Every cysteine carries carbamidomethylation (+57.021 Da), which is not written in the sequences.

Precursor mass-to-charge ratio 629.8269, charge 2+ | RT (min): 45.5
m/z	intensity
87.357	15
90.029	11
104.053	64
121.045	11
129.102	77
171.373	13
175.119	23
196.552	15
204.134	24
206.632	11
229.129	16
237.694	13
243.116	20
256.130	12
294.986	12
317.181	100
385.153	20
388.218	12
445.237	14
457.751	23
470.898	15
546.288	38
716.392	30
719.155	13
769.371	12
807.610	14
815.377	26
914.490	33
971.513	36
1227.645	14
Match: GVMGPTGLTGAP(ox)GK - probable, 90%
Modifications: oxidation on P12; Molecular formula: C53H91N15O18S; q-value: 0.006; Protein: Collagen, type I, alpha 1a (col1a1a, A0A671YMN4); Protein positions: 581-594; Protein's organism: Sparus aurata; Residues whose order the peaks leave open: G1-M3, P5-T6, G7-L8, G13-K14
Labelled peaks: 204.134 y(2) +GK, 317.181 y(3) +P(ox), 388.218 y(4) +A, 445.237 y(5) +G, 546.288 y(6) +T, 716.392 y(8) +GL, 914.490 y(10) +PT, 457.751 y(10)^2, 971.513 y(11) +G, 129.102 a(2), 256.130 internal GPT, 104.053 Imm-M

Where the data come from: Sample species: Sparus aurata. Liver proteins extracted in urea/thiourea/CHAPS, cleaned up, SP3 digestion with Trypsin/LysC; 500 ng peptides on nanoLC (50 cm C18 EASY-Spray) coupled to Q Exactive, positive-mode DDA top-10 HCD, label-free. Sample conditions: material: liver; trial: net handling; time: 45 days. The digestion used trypsin. MS instrument: Q Exactive.